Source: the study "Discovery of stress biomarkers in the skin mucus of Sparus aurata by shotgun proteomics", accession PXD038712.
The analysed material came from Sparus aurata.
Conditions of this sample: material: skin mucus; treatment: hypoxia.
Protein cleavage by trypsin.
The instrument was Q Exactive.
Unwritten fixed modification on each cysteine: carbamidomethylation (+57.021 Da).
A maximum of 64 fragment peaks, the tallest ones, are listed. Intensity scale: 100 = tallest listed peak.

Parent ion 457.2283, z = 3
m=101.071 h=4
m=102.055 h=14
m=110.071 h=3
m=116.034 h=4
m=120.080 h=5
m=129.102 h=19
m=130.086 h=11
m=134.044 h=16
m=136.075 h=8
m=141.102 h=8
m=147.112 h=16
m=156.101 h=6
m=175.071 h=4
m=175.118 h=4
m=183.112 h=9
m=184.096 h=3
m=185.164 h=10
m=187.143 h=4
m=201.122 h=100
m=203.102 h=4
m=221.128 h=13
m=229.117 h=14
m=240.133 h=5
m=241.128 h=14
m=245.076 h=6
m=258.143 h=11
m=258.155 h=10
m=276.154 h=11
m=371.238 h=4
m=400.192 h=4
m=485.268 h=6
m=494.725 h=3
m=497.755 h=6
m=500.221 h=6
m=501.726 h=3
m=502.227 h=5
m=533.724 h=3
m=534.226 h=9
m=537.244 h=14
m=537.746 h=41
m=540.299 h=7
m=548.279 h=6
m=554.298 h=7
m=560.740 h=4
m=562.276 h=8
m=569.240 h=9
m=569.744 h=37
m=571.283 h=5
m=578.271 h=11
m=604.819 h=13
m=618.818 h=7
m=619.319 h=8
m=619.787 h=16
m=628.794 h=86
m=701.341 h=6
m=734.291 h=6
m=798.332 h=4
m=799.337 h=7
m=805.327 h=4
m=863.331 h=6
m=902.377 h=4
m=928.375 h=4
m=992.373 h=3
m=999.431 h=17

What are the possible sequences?
1. ITRPPAGREEED | 99%

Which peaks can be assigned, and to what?
102.055 is immonium E, 116.034 is y1-H2O, 134.044 is y1, 187.143 is a2, 245.076 is y2-H2O, 371.238 is b3, 500.221 is y9++, 554.298 is b10++, 578.271 is y10++, 618.818 is b11++, 619.319 is b11++ M+1, 619.787 is y11-H2O++, 628.794 is y11++, 734.291 is y6, 805.327 is y7, 902.377 is y8, 999.431 is y9

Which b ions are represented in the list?
b3, b10 and b11.

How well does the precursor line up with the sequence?
Taking 457.2284 as the calculated m/z, the error equals -0.2 ppm.

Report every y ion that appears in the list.
y1, y6, y7, y8, y9, y10 and y11.

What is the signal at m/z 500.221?
The ion y9++ gives the peak at m/z 500.221; it corresponds to the last 9 residues (PPAGREEED), charge 2+.